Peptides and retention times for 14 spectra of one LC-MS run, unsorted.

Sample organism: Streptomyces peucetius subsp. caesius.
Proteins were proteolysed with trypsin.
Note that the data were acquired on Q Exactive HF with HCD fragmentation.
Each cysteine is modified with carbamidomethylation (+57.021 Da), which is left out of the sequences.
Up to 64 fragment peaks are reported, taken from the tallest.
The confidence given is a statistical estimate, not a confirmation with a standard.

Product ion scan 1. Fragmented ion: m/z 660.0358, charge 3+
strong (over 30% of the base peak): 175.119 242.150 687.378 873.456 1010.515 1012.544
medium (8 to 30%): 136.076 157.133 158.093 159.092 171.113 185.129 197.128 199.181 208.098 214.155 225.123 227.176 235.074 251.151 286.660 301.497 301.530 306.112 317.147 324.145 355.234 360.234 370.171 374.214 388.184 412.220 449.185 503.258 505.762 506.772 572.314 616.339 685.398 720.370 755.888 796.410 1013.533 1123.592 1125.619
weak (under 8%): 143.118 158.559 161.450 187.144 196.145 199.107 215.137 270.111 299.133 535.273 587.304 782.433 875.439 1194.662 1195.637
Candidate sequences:
1. LQLLASGTAIHWALEAQR (0.99)
Peak annotations: [(157.133, "LA-CO internal"), (158.093, "y1-NH3"), (159.092, "Imm-W"), (175.119, "y1"), (185.129, "LA internal"), (199.181, "LL-CO internal"), (214.155, "a2"), (225.123, "b2-NH3"), (227.176, "LL internal"), (242.150, "b2"), (251.151, "IH internal"), (317.147, "ASGT internal"), (324.145, "HW internal"), (355.234, "b3"), (374.214, "y3"), (503.258, "y4"), (505.762, "y8^2"), (616.339, "y5"), (687.378, "y6"), (720.370, "y13^2"), (755.888, "y14^2"), (873.456, "y7"), (1010.515, "y8"), (1123.592, "y9")]
RT: 59.3 min

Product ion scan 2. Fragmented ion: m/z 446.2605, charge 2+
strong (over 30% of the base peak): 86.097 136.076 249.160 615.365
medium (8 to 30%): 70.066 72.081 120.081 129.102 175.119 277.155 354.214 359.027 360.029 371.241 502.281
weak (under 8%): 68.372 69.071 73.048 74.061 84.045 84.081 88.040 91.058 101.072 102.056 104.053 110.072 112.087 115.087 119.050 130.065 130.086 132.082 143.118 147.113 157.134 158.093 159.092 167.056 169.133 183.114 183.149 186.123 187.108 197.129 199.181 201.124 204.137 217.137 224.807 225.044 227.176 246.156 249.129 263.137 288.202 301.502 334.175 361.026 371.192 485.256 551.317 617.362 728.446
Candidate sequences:
1. YLIMPVR (0.99)
Peak annotations: [(70.066, "Imm-P"), (72.081, "Imm-V"), (86.097, "Imm-L/I"), (104.053, "Imm-M"), (112.087, "Imm-R-NH3"), (136.076, "Imm-Y"), (158.093, "y1-NH3"), (169.133, "PV-CO internal"), (175.119, "y1"), (197.129, "PV internal"), (199.181, "LI-CO internal"), (227.176, "LI internal"), (249.160, "a2"), (277.155, "b2"), (354.214, "y3-NH3"), (371.241, "y3"), (485.256, "y4-NH3"), (502.281, "y4"), (615.365, "y5"), (728.446, "y6")]
RT: 44.8 min

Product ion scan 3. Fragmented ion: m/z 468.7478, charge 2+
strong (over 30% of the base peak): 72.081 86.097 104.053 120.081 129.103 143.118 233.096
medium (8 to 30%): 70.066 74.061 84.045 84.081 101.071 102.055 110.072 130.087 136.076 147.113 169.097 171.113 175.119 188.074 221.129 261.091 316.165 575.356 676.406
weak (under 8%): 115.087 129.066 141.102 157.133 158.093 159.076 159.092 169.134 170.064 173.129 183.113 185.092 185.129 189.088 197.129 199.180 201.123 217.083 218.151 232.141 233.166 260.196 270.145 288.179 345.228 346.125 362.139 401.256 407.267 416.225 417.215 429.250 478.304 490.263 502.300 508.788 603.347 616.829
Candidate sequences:
1. METPAFIK (0.99)
Peak annotations: [(70.066, "Imm-P"), (74.061, "Imm-T"), (84.045, "Imm-E-H2O"), (84.081, "Imm-K-NH3"), (86.097, "Imm-L/I"), (102.055, "Imm-E"), (104.053, "Imm-M"), (120.081, "Imm-F"), (129.103, "y1-H2O"), (130.087, "y1-NH3"), (141.102, "PA-CO internal"), (147.113, "y1"), (169.097, "PA internal"), (233.096, "a2"), (260.196, "y2"), (261.091, "b2"), (270.145, "TPA internal"), (288.179, "y5^2"), (316.165, "PAF internal"), (362.139, "b3"), (407.267, "y3"), (417.215, "TPAF internal"), (429.250, "PAFI internal"), (478.304, "y4"), (575.356, "y5"), (676.406, "y6")]
RT: 40.8 min

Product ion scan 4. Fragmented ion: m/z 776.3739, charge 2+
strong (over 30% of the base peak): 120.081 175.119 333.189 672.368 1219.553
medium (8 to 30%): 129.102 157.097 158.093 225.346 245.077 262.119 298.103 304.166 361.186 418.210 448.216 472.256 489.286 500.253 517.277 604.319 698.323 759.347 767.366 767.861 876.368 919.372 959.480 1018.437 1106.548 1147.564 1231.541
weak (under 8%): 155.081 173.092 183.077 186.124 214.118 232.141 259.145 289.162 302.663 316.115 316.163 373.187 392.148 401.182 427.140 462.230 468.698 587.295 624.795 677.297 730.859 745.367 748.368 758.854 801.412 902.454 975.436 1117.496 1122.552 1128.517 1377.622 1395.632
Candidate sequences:
1. GVFNVVCGDRDTGR (0.99)
Peak annotations: [(120.081, "Imm-F"), (129.102, "a2"), (157.097, "b2"), (158.093, "y1-NH3"), (175.119, "y1"), (186.124, "NV-CO internal"), (214.118, "NV internal"), (232.141, "y2"), (262.119, "FN internal"), (304.166, "b3"), (316.163, "y3-NH3"), (333.189, "y3"), (361.186, "VFN internal"), (401.182, "b4-NH3"), (418.210, "b4"), (448.216, "y4"), (468.698, "y8^2"), (500.253, "b5-NH3"), (517.277, "b5"), (587.295, "y5-NH3"), (604.319, "y5"), (624.795, "y11^2"), (698.323, "y12^2"), (759.347, "b7-NH3"), (767.366, "precursor-H2O^2"), (767.861, "precursor-NH3^2"), (919.372, "y8-NH3"), (1018.437, "y9-NH3"), (1219.553, "b11"), (1231.541, "y11-NH3"), (1377.622, "b13"), (1395.632, "y12")]
RT: 35.9 min

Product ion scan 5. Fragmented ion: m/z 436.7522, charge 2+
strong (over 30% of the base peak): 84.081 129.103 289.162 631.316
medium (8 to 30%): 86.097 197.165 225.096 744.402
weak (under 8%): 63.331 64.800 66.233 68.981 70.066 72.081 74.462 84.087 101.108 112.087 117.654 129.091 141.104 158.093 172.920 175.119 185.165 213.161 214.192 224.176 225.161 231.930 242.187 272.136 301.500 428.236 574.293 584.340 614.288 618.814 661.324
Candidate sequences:
1. KLGGIDNR (0.99)
Peak annotations: [(84.081, "Imm-K-NH3"), (86.097, "Imm-L/I"), (101.108, "a1"), (112.087, "Imm-R-NH3"), (158.093, "y1-NH3"), (175.119, "y1"), (214.192, "a2"), (224.176, "b2-H2O"), (225.161, "b2-NH3"), (242.187, "b2"), (272.136, "y2-NH3"), (289.162, "y2"), (428.236, "precursor-NH3^2"), (574.293, "y5"), (584.340, "b6"), (614.288, "y6-NH3"), (631.316, "y6"), (744.402, "y7")]
RT: 19.0 min

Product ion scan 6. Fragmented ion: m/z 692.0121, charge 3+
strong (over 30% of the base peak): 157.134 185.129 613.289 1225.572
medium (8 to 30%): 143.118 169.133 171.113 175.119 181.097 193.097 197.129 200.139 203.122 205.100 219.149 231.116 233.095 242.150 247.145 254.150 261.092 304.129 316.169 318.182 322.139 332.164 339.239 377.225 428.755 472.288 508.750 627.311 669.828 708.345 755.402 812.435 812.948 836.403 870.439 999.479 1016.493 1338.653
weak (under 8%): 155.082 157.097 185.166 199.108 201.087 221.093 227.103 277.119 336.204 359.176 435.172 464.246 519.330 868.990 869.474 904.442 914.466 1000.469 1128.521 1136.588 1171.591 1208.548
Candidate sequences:
1. ALGYTMVLPEEDKYSTTR (0.99)
Peak annotations: [(143.118, "LG-CO internal"), (157.134, "a2"), (171.113, "LG internal"), (175.119, "y1"), (185.129, "b2"), (193.097, "GY-CO internal"), (199.108, "PE-CO internal"), (203.122, "MV-CO internal"), (205.100, "TM-CO internal"), (221.093, "GY internal"), (227.103, "PE internal"), (231.116, "MV internal"), (233.095, "TM internal"), (242.150, "b3"), (304.129, "GYT-H2O internal"), (322.139, "GYT internal"), (332.164, "TMV internal"), (464.246, "y4"), (613.289, "y10^2"), (627.311, "y5"), (669.828, "y11^2"), (755.402, "y6"), (870.439, "y7"), (999.479, "y8"), (1128.521, "y9"), (1208.548, "y10-NH3"), (1225.572, "y10"), (1338.653, "y11")]
RT: 46.1 min

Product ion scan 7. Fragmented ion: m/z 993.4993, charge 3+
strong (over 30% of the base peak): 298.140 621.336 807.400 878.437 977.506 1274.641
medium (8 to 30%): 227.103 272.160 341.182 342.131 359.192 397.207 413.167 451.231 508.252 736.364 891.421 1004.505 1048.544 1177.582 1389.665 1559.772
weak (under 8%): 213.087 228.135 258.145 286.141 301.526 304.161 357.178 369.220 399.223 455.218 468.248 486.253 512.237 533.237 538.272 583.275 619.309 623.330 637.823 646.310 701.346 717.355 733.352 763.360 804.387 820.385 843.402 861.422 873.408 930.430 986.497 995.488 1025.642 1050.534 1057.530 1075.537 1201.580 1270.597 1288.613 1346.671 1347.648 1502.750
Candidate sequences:
1. TAVSPYGSGALAGSSLGLDPEAVAADLGFER (0.99)
Peak annotations: [(213.087, "DP internal"), (227.103, "PE internal"), (258.145, "AVS internal"), (272.160, "b3"), (286.141, "GLD internal"), (298.140, "PEA internal"), (304.161, "y2"), (341.182, "b4-H2O"), (342.131, "DPE internal"), (357.178, "VAAD internal"), (359.192, "b4"), (397.207, "PEAV internal"), (399.223, "LGLD internal"), (413.167, "DPEA internal"), (451.231, "y3"), (468.248, "PEAVA internal"), (508.252, "y4"), (533.237, "PYGSGA internal"), (619.309, "b6"), (621.336, "y5"), (637.823, "y12^2"), (736.364, "y6"), (763.360, "b8"), (807.400, "y7"), (820.385, "b9"), (873.408, "b10-H2O"), (878.437, "y8"), (891.421, "b10"), (977.506, "y9"), (986.497, "b11-H2O"), (1004.505, "b11"), (1048.544, "y10"), (1057.530, "b12-H2O"), (1075.537, "b12"), (1177.582, "y11"), (1201.580, "b14-H2O"), (1274.641, "y12"), (1288.613, "b15-H2O"), (1389.665, "y13"), (1502.750, "y14"), (1559.772, "y15")]
RT: 66.3 min

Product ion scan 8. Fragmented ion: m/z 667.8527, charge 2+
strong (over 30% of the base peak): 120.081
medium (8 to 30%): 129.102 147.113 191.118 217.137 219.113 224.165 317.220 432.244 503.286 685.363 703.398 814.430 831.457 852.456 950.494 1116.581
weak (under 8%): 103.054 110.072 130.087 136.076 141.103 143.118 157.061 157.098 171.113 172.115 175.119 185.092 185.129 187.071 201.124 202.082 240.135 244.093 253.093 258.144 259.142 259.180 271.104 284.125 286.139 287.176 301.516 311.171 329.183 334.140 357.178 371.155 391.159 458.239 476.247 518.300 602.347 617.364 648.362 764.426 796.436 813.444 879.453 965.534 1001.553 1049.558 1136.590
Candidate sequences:
1. FADGLQTVADGLK (0.99)
Peak annotations: [(120.081, "Imm-F"), (129.102, "y1-H2O"), (130.087, "y1-NH3"), (143.118, "GL-CO internal"), (147.113, "y1"), (171.113, "GL internal"), (187.071, "AD internal"), (191.118, "a2"), (201.124, "TV internal"), (219.113, "b2"), (244.093, "ADG internal"), (286.139, "DGL internal"), (311.171, "QTV-H2O internal"), (317.220, "y3"), (329.183, "QTV internal"), (334.140, "b3"), (357.178, "ADGL internal"), (391.159, "b4"), (432.244, "y4"), (503.286, "y5"), (602.347, "y6"), (703.398, "y7"), (813.444, "y8-H2O"), (814.430, "y8-NH3"), (831.457, "y8"), (1001.553, "y10"), (1116.581, "y11")]
RT: 47.8 min

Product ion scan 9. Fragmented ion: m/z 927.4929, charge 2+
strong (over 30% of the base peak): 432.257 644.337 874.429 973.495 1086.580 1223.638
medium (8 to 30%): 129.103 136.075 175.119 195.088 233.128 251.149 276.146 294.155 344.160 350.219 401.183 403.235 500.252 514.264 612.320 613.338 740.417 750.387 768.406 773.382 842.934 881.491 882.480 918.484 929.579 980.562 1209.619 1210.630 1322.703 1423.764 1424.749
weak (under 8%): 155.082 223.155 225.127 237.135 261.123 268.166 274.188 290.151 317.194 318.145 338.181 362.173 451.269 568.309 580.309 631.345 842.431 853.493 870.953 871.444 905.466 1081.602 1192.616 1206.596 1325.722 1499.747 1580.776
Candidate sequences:
1. LGPYTVHLVTEPDAVSR (0.99)
Peak annotations: [(136.075, "Imm-Y"), (155.082, "GP internal"), (175.119, "y1"), (223.155, "HL-CO internal"), (233.128, "PY-CO internal"), (237.135, "VH internal"), (251.149, "HL internal"), (261.123, "PY internal"), (268.166, "b3"), (318.145, "GPY internal"), (338.181, "TVH internal"), (344.160, "PYT-H2O internal"), (350.219, "VHL internal"), (362.173, "PYT internal"), (432.257, "y4"), (451.269, "TVHL internal"), (514.264, "b5-H2O"), (612.320, "y11^2"), (613.338, "b6-H2O"), (631.345, "b6"), (644.337, "y6"), (750.387, "b7-H2O"), (768.406, "b7"), (773.382, "y7"), (842.431, "y15^2"), (842.934, "y15^2+i"), (853.493, "a8"), (870.953, "y16^2"), (874.429, "y8"), (881.491, "b8"), (918.484, "precursor-H2O^2"), (973.495, "y9"), (980.562, "b9"), (1081.602, "b10"), (1086.580, "y10"), (1206.596, "y11-NH3"), (1223.638, "y11"), (1322.703, "y12"), (1423.764, "y13")]
RT: 44.7 min

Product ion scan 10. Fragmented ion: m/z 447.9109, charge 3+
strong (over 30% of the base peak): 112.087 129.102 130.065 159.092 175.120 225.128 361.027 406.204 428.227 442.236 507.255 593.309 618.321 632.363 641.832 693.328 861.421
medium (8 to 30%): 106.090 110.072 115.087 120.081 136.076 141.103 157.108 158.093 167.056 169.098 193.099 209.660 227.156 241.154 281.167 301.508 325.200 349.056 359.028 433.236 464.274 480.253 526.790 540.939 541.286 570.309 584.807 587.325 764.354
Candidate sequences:
1. RPARPAWTGSSR (0.99)
Peak annotations: [(112.087, "Imm-R-NH3"), (141.103, "PA-CO internal"), (157.108, "y1-H2O"), (158.093, "y1-NH3"), (159.092, "Imm-W"), (169.098, "PA internal"), (175.120, "y1"), (241.154, "b4^2"), (281.167, "b5-NH3^2"), (325.200, "b3"), (406.204, "y4"), (442.236, "precursor-NH3^3"), (464.274, "b4-NH3"), (507.255, "y5"), (584.807, "y11-NH3^2"), (593.309, "y11^2"), (632.363, "b6-NH3"), (693.328, "y6"), (764.354, "y7"), (861.421, "y8")]
RT: 19.9 min

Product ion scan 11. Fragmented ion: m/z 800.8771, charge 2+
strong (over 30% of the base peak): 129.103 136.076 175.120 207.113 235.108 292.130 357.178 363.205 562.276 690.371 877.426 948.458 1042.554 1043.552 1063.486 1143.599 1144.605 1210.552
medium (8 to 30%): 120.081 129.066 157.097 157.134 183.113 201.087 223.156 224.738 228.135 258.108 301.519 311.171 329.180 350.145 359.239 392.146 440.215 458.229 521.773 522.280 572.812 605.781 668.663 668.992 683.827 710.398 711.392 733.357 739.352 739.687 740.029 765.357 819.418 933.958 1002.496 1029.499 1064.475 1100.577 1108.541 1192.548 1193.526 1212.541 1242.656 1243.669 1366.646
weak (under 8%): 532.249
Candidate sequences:
1. AYGVFDEEKGCAVR (0.99)
Peak annotations: [(120.081, "Imm-F"), (136.076, "Imm-Y"), (175.120, "y1"), (207.113, "a2"), (235.108, "b2"), (292.130, "b3"), (392.146, "FDE internal"), (532.249, "y9^2"), (562.276, "y5"), (605.781, "y10^2"), (683.827, "y12^2"), (690.371, "y6"), (765.357, "y13^2"), (819.418, "y7"), (948.458, "y8"), (1063.486, "y9"), (1192.548, "y10-H2O"), (1193.526, "y10-NH3"), (1210.552, "y10"), (1366.646, "y12")]
Probable second peptide in the scan: VGAEVTPEEAKELAR (2+, m/z 799.93): b2 157.097, b3 228.135, b4 357.178, y3 359.239, y9 1042.554, y10 1143.599
RT: 33.1 min

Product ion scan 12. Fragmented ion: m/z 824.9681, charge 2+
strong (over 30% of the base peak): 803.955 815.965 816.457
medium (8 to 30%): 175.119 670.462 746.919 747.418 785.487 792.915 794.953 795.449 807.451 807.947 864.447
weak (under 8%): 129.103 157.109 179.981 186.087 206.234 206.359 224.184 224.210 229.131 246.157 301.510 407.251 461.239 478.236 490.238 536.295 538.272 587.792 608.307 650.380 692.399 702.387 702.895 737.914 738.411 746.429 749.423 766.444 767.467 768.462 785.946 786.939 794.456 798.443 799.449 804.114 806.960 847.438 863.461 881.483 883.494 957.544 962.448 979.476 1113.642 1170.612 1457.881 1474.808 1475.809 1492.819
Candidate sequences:
1. RLHERGDDLVLVAR (0.99)
Peak annotations: [(157.109, "y1-H2O"), (175.119, "y1"), (229.131, "y2-NH3"), (246.157, "y2"), (407.251, "b3"), (490.238, "b8^2"), (536.295, "b4"), (538.272, "b9-NH3^2"), (670.462, "y6"), (692.399, "b5"), (702.387, "b12^2"), (702.895, "b12^2+i"), (737.914, "b13^2"), (738.411, "y13-NH3^2"), (746.919, "y13^2"), (747.418, "y13^2+i"), (749.423, "b6"), (767.467, "y7-H2O"), (768.462, "y7-NH3"), (785.487, "y7"), (815.965, "precursor-H2O^2"), (816.457, "precursor-NH3^2"), (864.447, "b7"), (883.494, "y8-NH3"), (957.544, "y9"), (962.448, "b8-NH3"), (979.476, "b8"), (1113.642, "y10"), (1474.808, "b13"), (1475.809, "y13-NH3"), (1492.819, "y13")]
RT: 30.1 min

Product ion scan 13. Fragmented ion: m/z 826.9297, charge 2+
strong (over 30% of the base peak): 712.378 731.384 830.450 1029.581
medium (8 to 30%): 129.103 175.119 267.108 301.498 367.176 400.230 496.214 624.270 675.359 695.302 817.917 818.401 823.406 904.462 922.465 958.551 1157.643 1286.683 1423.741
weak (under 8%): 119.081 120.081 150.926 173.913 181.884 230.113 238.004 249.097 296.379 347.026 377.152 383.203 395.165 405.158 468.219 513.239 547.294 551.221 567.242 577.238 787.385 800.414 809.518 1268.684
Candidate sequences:
1. TQHEQAKVPSFPQR (0.99)
Peak annotations: [(120.081, "Imm-F"), (175.119, "y1"), (230.113, "b2"), (249.097, "HE-H2O internal"), (267.108, "HE internal"), (367.176, "b3"), (383.203, "y3-NH3"), (395.165, "QHE internal"), (400.230, "y3"), (468.219, "a4"), (496.214, "b4"), (547.294, "y4"), (624.270, "b5"), (695.302, "b6"), (712.378, "y12^2"), (731.384, "y6"), (817.917, "precursor-H2O^2"), (818.401, "precursor-NH3^2"), (823.406, "b7"), (830.450, "y7"), (904.462, "b8-H2O"), (922.465, "b8"), (958.551, "y8"), (1029.581, "y9"), (1157.643, "y10"), (1268.684, "y11-H2O"), (1286.683, "y11"), (1423.741, "y12")]
RT: 26.8 min

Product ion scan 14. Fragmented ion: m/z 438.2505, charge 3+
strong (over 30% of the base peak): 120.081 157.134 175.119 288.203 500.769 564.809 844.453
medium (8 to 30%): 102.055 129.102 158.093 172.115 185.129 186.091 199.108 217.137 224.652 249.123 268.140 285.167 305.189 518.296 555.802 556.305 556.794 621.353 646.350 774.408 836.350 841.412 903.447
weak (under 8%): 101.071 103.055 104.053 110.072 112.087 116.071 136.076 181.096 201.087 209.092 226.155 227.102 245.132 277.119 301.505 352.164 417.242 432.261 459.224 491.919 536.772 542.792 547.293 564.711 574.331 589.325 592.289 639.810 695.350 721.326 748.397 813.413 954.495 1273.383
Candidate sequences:
1. ALQRPTGATEIR (0.99)
Peak annotations: [(101.071, "Imm-Q"), (102.055, "Imm-E"), (112.087, "Imm-R-NH3"), (157.134, "a2"), (158.093, "y1-NH3"), (175.119, "y1"), (181.096, "PT-H2O internal"), (185.129, "b2"), (199.108, "PT internal"), (285.167, "QR internal"), (288.203, "y2"), (417.242, "y3"), (518.296, "y4"), (555.802, "y10-H2O^2"), (564.809, "y10^2"), (589.325, "y5"), (621.353, "y11^2"), (646.350, "y6"), (844.453, "y8")]
RT: 24.4 min